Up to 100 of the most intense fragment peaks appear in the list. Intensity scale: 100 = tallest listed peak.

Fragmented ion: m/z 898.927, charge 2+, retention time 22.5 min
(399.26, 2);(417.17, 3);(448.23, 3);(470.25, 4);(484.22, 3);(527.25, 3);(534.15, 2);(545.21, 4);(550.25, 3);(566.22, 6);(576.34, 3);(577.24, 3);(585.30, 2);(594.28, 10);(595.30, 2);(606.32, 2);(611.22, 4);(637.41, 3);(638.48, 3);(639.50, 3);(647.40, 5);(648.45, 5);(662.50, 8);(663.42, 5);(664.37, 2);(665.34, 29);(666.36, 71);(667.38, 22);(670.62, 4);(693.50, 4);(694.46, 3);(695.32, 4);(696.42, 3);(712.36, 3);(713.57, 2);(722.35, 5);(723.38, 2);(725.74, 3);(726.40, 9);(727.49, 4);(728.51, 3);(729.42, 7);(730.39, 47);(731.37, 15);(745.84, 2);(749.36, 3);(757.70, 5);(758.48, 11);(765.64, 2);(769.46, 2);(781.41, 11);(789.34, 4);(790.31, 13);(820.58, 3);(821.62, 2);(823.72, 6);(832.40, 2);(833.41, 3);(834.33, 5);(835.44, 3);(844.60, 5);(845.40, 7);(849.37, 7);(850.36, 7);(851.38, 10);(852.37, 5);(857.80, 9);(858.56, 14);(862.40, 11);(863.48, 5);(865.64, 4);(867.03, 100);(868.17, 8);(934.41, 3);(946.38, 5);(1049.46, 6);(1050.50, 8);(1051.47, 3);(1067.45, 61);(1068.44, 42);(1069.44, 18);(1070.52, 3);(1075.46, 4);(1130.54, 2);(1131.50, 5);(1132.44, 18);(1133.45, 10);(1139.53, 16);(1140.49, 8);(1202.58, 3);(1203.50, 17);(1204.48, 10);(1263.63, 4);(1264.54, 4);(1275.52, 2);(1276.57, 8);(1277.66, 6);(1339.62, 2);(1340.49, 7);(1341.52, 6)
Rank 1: TVQQHAGETDPVTTM[+15.9949]R[+10.0083]
Chance of being right: 0.99
Formula: C66[13C]6H119N19[15N]4O28S
Calculated mass: 1795.8398 Da
Share of listed intensity explained: 40%
Backbone bonds with an ion: 7 of 15
Protein: Hydroxyacylglutathione hydrolase, mitochondrial (HAGH, Q16775)
Location: 279-294
Peaks accounted for: 534.15 = y4; 730.39 = y6; 845.40 = y7; 946.38 = y8; 1075.46 = y9; 1132.44 = y10; 1203.50 = y11; 594.28 = b5; 665.34 = b6; 722.35 = b7; 851.38 = b8; 1067.45 = b10; 1263.63 = b12; 712.36 = y6-H2O; 576.34 = b5-H2O; 577.24 = b5-NH3; 647.40 = b6-H2O; 833.41 = b8-H2O; 834.33 = b8-NH3; 934.41 = b9-H2O; 1049.46 = b10-H2O; 1050.50 = b10-NH3; 637.41 = a6; 595.30 = b5 isotope; 723.38 = b7 isotope; 731.37 = y6 isotope; 835.44 = b8-NH3 isotope; 852.37 = b8 isotope; 1051.47 = b10-NH3 isotope; 1068.44 = b10 isotope; 1133.45 = y10 isotope; 1204.48 = y11 isotope; 1264.54 = b12 isotope

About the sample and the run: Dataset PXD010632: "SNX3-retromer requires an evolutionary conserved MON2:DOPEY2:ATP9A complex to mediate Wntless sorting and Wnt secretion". Taxonomy: Homo sapiens. Sample conditions: strain: RPE-1; material: cell lysate; extract: GFP nanotrap immunoprecipitation; silac channels: GFP (light), GFP-SNX3 (medium), GFP-SNX12 (heavy). Enzymatic digestion was performed using trypsin. Instrument and fragmentation method: LTQ Orbitrap Velos, CID. Expect fragment mass errors of up to 0.5 m/z.